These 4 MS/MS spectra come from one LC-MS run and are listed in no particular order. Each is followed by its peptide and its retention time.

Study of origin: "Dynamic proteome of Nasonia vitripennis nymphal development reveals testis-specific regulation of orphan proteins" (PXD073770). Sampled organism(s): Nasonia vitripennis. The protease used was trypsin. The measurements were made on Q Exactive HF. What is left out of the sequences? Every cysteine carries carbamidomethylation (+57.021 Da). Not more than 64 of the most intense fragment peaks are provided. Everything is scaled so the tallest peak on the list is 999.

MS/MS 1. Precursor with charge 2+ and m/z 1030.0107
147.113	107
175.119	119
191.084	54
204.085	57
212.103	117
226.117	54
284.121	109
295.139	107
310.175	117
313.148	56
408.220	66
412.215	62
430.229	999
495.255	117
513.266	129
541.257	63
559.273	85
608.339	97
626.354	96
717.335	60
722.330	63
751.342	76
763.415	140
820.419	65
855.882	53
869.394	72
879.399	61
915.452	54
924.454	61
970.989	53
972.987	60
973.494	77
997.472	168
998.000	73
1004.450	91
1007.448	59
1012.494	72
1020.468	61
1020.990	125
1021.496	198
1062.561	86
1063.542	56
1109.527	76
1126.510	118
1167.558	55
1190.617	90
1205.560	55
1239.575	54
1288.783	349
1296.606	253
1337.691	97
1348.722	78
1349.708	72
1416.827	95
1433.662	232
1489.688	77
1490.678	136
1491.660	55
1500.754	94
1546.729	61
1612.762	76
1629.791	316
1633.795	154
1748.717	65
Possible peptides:
* NPTLSLHGIEGAFYEPGEK - 99%
Peak labels:
430.229,y4
1629.791,b15
1296.606,y12
1433.662,y13
1021.496,parent-NH3++
997.472,y9
1633.795,y15
763.415,b7
513.266,b5
1020.990,parent-H2O++
1126.510,y10
212.103,b2
495.255,b5-H2O
284.121,int EPG
295.139,b3-H2O
147.113,y1
608.339,b6-H2O
1337.691,b13
626.354,b6
1500.754,b14
1190.617,b12
1062.561,b10
559.273,y5
973.494,y18++ iso1
1612.762,b15-NH3
869.394,y7
408.220,b4-H2O
820.419,b8
541.257,y5-H2O
722.330,y6
412.215,y4-H2O
1546.729,y14
924.454,y17++
717.335,y13++
972.987,y18++
313.148,b3
1239.575,y11
915.452,y17-H2O++
Elution time: 70.0 minutes

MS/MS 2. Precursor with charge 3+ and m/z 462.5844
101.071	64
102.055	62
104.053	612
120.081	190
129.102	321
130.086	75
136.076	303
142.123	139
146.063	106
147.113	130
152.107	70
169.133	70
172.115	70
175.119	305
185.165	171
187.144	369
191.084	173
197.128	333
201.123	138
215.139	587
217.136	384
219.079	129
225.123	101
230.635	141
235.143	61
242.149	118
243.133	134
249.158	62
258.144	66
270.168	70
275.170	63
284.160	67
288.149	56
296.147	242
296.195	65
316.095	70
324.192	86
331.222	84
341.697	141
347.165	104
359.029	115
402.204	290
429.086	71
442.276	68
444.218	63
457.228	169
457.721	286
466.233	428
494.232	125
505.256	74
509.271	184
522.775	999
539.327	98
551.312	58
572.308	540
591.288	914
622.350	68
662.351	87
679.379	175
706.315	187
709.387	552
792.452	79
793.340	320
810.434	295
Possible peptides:
* ELVLQVEDERR - 99%
Peak labels:
522.775,y8++
215.139,a2
572.308,y9++
466.233,y7++
175.119,y1
402.204,y6++
457.721,y7-NH3++
457.228,y7-H2O++
230.635,y3++
243.133,b2
225.123,b2-H2O
324.192,b3-H2O
331.222,y2
101.071,Imm-Q
102.055,a1
288.149,y4++
Elution time: 40.9 minutes

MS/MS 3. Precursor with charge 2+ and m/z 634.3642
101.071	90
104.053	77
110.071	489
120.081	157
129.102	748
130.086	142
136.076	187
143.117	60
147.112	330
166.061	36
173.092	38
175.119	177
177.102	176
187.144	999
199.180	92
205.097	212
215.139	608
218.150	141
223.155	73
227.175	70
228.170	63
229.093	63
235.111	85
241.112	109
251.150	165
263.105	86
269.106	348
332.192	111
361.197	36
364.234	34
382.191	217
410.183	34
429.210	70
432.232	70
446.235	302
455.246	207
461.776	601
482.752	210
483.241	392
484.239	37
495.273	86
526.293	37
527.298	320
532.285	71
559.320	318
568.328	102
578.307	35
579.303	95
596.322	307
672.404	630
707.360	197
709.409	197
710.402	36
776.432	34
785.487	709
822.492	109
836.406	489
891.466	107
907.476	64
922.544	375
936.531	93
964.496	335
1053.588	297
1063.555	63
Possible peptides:
* TIMHLIINNAK - 99%
Peak labels:
187.144,a2
129.102,y1-H2O
785.487,y7
672.404,y6
215.139,b2
461.776,y8++
110.071,Imm-H
483.241,b4
922.544,y8
269.106,int MH
147.112,y1
527.298,y9++
559.320,y5
596.322,b5
446.235,y4
1053.588,y9
382.191,int IMH
455.246,a4
709.409,b6
251.150,int HL
130.086,y1-NH3
218.150,y2
332.192,y3
822.492,b7
241.112,int MH-CO
568.328,a5
936.531,b8
199.180,int LI-CO
495.273,int IMHL
104.053,Imm-M
223.155,int HL-CO
227.175,int LI
429.210,y4-NH3
229.093,int NN
578.307,b5-H2O
364.234,int HLI
Elution time: 50.1 minutes

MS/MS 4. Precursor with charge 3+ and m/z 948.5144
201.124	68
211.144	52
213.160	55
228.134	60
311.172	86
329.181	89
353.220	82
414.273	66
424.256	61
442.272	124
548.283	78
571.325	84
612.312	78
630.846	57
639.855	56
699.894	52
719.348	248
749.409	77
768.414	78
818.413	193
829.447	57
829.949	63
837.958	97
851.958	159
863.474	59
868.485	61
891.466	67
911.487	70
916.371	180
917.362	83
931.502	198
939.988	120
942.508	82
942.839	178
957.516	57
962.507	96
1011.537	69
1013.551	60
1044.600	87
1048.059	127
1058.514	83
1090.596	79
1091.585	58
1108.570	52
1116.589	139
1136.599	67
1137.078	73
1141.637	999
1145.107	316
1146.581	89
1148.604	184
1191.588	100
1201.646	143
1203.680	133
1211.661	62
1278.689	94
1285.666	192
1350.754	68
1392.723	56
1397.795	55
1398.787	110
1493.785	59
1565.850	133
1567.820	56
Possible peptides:
* LGASLLGHNLNIFTNHPLLVGNPFER - 99%
Peak labels:
1141.637,y10
1145.107,y20++
719.348,y6
931.502,y8
818.413,y7
942.839,parent-NH3+++
851.958,b16++
1201.646,y21++
1116.589,y19++
1203.680,b12
1565.850,b15
1048.059,y18++
442.272,b5
1278.689,y11
329.181,b4
1044.600,y9
311.172,b4-H2O
571.325,y10++
942.508,parent-H2O+++
1090.596,b11
548.283,y4
201.124,int SL
1350.754,b13
891.466,b17-H2O++
1136.599,y20-NH3++
414.273,a5
424.256,b5-H2O
228.134,int NL
1013.551,b19++
863.474,b9
1493.785,y13
630.846,y11-H2O++
639.855,y11++
1392.723,y12
213.160,int LV
211.144,int PL
Elution time: 82.5 minutes